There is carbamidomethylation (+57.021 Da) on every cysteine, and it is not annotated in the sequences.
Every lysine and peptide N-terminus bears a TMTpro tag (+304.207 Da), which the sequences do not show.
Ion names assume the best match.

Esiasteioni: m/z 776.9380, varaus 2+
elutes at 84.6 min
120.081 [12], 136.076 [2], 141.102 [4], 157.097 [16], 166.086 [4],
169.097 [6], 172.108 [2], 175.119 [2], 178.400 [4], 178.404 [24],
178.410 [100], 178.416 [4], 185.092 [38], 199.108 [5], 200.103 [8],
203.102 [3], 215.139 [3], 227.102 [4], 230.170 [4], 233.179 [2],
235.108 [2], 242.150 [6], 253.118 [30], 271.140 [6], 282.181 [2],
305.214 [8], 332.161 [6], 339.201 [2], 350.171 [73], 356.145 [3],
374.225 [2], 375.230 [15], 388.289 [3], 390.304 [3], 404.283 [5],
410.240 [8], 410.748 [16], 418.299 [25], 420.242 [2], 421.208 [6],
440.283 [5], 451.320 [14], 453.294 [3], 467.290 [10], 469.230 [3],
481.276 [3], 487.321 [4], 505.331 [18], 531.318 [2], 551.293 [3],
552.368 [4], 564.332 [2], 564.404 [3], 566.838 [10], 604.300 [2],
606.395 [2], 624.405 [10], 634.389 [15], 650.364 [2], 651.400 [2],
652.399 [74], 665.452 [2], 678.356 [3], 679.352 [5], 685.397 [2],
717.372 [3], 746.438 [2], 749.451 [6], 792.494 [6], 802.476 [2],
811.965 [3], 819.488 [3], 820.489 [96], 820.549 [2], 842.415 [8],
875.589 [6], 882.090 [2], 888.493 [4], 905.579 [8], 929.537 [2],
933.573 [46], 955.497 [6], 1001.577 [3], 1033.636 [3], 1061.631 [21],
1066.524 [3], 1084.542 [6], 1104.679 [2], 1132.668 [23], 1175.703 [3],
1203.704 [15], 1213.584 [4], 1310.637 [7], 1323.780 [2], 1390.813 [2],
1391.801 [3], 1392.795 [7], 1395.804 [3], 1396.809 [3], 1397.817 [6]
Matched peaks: 166.09 = y1+ +F; 253.12 = y2+ +S; 350.17 = y3+ +P; 421.21 = y4+ +A; 418.30 = b1+ +I; 505.33 = b2+ +S; 652.40 = b3+ +F; 749.45 = b4+ +P; 820.49 = b5+ +A; 933.57 = b6+ +I; 1061.63 = b7+ +Q; 1132.67 = b8+ +A; 1203.70 = b9+ +A; 235.11 = y2-H2O+; 332.16 = y3-H2O+; 487.32 = b2-H2O+; 634.39 = b3-H2O+; 802.48 = b5-H2O+; 390.30 = a1+; 624.41 = a3+; 792.49 = a5+; 905.58 = a6+; 1033.64 = a7+; 1104.68 = a8+; 1175.70 = a9+; 141.10 = int PA-CO; 157.10 = int PS-CO; 169.10 = int PA; 172.11 = int QA-CO; 185.09 = int PS; 200.10 = int QA; 242.15 = int IQ; 271.14 = int QAA; 282.18 = int PAI; 410.24 = int PAIQ; 481.28 = int PAIQA; 120.08 = imm(F); 305.21 = cleaved tag
Likeliest peptide: ISFPAIQAAPSF
Confidence: 99%
Molecular formula: C68[13C]7H114N14[15N]2O19 | Mass error: -0.5 ppm | Matched intensity: 63% | Backbone bonds with an ion: 11 of 11 | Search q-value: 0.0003 | Measured neutral mass: 1551.861 Da

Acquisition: Taxonomy: Homo sapiens. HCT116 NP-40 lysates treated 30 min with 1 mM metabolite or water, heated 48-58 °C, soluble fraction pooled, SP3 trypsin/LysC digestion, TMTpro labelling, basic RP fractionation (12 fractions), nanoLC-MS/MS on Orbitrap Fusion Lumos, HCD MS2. The sample: strain: HCT116; material: cell lysate; extract: soluble fraction after 48-58 °C heat gradient; multiplexed treatments: water control, O-acetyl-ADP-ribose, ADP-ribose, nicotinamide, NAD, AMP (1 mM each). Proteolysis was carried out with trypsin. MS instrument: Orbitrap Fusion Lumos | fragmentation: HCD.